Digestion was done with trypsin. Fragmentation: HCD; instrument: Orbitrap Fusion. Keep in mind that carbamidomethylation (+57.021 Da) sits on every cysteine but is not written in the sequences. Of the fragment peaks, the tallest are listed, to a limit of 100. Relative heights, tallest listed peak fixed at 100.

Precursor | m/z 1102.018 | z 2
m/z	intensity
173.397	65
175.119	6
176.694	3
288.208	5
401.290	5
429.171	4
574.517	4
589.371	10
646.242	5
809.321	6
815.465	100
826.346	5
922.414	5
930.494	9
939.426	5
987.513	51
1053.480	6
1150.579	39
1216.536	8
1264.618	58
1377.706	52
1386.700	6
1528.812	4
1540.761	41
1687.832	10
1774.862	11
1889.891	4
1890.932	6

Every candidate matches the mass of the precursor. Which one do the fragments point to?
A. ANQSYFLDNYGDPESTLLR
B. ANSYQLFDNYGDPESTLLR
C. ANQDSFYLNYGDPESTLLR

Candidate C. Matching the b and y ions to the spectrum gives 13 for A, 12 for B and 19 for C.

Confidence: 0.99
Fragment ions:
175.119 y_1
288.208 y_2
401.290 y_3
429.171 b_4
589.371 y_5
646.242 b_6-17
809.321 b_7-17
815.465 y_7
826.346 b_7
930.494 y_8
939.426 b_8
987.513 y_9
1053.480 b_9
1150.579 y_10
1216.536 b_10
1264.618 y_11
1377.706 y_12
1540.761 y_13
1687.832 y_14
1774.862 y_15
1889.891 y_16